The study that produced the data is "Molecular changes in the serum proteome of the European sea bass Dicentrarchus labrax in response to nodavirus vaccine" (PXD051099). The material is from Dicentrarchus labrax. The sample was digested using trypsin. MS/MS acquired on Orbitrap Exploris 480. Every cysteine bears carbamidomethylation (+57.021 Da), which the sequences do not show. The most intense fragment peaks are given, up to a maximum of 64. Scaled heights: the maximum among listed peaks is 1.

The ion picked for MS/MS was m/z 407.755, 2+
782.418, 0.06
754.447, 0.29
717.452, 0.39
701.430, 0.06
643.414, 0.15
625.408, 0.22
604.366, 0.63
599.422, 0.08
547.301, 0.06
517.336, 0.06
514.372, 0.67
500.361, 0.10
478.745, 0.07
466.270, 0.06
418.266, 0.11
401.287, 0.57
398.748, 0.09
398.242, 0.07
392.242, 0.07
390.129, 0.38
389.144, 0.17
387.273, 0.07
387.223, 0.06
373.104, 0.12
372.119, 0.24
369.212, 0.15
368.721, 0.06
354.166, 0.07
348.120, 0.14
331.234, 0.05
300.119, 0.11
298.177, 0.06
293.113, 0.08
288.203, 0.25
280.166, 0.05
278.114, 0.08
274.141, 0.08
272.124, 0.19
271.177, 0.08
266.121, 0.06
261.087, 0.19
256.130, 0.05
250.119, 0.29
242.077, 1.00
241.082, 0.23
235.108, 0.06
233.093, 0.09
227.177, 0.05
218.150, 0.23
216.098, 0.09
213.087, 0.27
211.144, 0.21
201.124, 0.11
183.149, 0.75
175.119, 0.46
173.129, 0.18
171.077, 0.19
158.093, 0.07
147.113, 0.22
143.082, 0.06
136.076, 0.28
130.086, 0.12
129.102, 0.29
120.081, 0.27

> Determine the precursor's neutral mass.
Mass (neutral) 813.495 Da, computed as (m/z − 1.00728) × 2.

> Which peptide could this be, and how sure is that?
PLSVSIAK (near certain, 99%)

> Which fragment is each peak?
129.102 -> y1-H2O | 130.086 -> y1-NH3 | 147.113 -> y1 | 183.149 -> a2 | 201.124 -> y2-NH3 | 211.144 -> b2 | 218.150 -> y2 | 256.130 -> internal SVS-H2O | 274.141 -> internal SVS | 280.166 -> b3-H2O | 298.177 -> b3 | 331.234 -> y3 | 387.223 -> internal LSVS | 398.748 -> prec-H2O++ | 418.266 -> y4 | 466.270 -> b5-H2O | 517.336 -> y5 | 604.366 -> y6 | 717.452 -> y7

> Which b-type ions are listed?
b2 and b3.